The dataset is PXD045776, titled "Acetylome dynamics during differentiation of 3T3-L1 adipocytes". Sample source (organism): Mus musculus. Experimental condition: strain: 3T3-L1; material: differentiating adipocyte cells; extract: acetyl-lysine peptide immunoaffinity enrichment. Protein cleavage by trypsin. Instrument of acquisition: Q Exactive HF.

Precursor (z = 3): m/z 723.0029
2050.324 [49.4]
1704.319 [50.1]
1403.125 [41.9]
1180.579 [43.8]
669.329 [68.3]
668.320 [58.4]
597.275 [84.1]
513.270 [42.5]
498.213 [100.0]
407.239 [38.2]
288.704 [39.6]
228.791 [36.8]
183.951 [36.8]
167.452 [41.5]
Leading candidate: VVHAFDMEDLGDK[Acetyl]AVYC[Carbamidomethyl]R
Conf.: 0.90
Formula: C94H143N25O30S2
Monoisotopic mass: 2165.9874 Da
Cleavages seen: 5 of 17
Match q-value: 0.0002
Taxon: Mus musculus
Residues the ladder does not order: V1-A4, F5-D6, M7-K13, Y16-R18
Fragment ions:
498.213 → y3
597.275 → y4
668.320 → y5
407.239 → b4
669.329 → b6